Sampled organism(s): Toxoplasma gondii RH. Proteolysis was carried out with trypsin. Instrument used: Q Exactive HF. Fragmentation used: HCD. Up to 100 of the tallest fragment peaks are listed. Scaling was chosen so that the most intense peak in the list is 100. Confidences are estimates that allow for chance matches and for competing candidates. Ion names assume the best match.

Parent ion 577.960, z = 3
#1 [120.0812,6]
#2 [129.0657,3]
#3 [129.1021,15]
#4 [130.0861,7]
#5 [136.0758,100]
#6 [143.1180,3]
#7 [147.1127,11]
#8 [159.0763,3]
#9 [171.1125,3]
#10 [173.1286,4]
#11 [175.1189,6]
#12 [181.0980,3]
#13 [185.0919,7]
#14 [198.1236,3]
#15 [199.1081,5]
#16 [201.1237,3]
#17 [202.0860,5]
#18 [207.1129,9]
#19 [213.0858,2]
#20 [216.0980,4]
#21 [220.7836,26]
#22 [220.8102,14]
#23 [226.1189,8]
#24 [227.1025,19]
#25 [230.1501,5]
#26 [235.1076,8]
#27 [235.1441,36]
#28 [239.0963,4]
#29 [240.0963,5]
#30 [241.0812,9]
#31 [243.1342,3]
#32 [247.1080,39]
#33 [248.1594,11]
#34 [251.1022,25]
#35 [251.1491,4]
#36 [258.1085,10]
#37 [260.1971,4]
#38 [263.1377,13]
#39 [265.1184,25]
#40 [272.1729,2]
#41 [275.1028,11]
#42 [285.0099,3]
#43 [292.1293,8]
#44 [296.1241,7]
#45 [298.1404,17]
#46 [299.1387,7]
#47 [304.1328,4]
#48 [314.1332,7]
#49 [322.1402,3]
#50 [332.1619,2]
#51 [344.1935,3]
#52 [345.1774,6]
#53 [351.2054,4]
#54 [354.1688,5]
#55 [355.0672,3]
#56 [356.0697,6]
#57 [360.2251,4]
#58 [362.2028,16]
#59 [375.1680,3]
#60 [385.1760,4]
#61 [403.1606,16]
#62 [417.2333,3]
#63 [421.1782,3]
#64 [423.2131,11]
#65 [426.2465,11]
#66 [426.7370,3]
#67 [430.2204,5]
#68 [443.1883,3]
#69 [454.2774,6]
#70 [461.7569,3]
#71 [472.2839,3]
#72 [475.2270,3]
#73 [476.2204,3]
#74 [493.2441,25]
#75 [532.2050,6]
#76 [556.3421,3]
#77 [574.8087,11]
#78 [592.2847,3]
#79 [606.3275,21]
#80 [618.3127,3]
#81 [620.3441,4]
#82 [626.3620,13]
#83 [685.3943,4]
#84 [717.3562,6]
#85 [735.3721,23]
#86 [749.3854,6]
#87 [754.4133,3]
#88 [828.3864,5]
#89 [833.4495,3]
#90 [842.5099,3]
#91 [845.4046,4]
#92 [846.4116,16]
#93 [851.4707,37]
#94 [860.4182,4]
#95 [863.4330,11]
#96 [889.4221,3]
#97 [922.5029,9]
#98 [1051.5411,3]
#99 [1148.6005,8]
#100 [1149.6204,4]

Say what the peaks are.
y1 +K at 147.1127, y2 +L at 260.1971, y4 +GH at 454.2774, y6 +TA at 626.3620, y7 +Q at 754.4133, y8 +P at 851.4707, y8²⁺ at 426.2465, y9 +A at 922.5029, y9²⁺ at 461.7569, y10 +E at 1051.5411, y11 +P at 1148.6005, y11²⁺ at 574.8087, y12²⁺ +S at 618.3127, y14²⁺ +YA at 735.3721, b2 +VY at 263.1377, y1-H2O at 129.1021, y1-NH3 at 130.0861, y8-H2O at 833.4495, y8-H2O²⁺ at 417.2333, a2 at 235.1441, SPE-H2O internal at 296.1241, PEA internal at 298.1404, SPE internal at 314.1332, YAS internal at 322.1402, PQTAGH internal at 592.2847, immonium Y at 136.0758

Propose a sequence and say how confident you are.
{"VYYASPEAPQTAGHLK": "99%"}